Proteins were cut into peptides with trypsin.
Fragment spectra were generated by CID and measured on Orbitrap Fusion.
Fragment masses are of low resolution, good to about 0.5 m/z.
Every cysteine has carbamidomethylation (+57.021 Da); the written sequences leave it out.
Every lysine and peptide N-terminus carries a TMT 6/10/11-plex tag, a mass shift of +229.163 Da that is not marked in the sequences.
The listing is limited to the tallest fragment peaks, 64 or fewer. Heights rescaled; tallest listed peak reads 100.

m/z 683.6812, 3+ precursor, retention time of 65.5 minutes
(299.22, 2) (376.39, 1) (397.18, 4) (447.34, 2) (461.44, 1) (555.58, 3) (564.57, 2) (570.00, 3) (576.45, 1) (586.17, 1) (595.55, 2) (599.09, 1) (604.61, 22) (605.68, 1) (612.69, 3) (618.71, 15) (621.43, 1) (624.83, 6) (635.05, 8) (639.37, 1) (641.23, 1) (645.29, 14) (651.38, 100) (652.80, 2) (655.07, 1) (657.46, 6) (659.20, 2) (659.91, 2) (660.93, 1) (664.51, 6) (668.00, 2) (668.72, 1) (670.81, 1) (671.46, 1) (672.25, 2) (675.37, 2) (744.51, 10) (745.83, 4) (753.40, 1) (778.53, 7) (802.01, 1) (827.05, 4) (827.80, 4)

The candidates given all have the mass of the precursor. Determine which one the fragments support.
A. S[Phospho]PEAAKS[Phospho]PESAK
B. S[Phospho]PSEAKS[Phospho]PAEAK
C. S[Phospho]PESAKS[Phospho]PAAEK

Answer: B, S[Phospho]PSEAKS[Phospho]PAEAK. Matching b and y ions: 7 for A, 12 for B and 10 for C.

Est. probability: 98%
Assigned peaks: b1 397.18, b6 2+ 570.00, b7-H3PO4 2+ 604.61, y7 2+ 635.05, parent-H3PO4 3+ 651.38, b8-H3PO4 2+ 652.80, y5 744.51, y11 2+ 827.05